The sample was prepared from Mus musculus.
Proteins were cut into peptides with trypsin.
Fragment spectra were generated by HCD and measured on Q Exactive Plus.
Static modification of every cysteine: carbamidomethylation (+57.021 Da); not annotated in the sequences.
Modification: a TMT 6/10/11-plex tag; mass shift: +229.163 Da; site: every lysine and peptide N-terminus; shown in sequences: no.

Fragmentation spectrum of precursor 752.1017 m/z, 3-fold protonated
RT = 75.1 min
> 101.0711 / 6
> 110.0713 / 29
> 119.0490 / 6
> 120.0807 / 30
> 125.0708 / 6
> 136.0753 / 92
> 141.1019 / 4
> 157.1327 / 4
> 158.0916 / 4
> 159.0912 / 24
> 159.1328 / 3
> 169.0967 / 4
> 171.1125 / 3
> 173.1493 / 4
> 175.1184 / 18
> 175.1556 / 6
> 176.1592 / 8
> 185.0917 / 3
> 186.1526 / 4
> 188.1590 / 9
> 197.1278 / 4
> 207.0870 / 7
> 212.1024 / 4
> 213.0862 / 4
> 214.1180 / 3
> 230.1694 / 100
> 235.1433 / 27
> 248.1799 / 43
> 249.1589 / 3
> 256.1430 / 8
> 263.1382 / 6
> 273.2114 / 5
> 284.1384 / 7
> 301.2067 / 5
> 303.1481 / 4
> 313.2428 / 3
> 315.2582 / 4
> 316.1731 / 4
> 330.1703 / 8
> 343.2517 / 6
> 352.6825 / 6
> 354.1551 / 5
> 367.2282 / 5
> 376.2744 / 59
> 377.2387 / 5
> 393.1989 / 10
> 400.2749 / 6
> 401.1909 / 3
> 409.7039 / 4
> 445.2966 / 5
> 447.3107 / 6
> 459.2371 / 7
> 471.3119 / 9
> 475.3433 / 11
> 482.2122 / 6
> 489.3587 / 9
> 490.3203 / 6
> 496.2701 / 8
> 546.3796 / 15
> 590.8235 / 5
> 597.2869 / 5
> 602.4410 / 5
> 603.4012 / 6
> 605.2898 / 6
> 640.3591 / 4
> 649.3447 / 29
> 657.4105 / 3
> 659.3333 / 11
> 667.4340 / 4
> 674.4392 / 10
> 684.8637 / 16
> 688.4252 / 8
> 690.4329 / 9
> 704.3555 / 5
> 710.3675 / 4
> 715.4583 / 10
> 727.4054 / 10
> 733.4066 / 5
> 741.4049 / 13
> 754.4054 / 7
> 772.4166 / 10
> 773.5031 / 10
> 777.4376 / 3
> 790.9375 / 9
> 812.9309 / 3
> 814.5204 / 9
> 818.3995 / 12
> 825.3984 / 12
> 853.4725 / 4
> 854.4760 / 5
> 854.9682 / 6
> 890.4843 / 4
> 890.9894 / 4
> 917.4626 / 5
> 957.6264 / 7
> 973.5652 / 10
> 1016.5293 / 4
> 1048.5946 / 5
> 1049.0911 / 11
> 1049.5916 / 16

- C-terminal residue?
  K = lysine.

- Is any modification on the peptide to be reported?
  Yes, namely dioxidation on M1.

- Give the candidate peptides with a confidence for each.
    M(diox)FGIDKDAIVQAVK - 90%

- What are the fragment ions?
  y1 376.2744; y2 475.3433; y3 546.3796; y4 674.4392; y5 773.5031; y7 957.6264; y9^2 715.4583; b1 393.1989; b3 597.2869; b4 710.3675; b5 825.3984; b7^2 649.3447; b8^2 684.8637; b9^2 741.4049; b10^2 790.9375; b11^2 854.9682; b12^2 890.4843; y4-NH3 657.4105; imm(Q) 101.0711; imm(F) 120.0807; intact tag 230.1694; b12^2 isotope 890.9894

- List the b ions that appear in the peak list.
  b1, b3, b4, b5, b7, b8, b9, b10, b11 and b12.

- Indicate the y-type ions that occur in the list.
  y1, y2, y3, y4, y5, y7 and y9.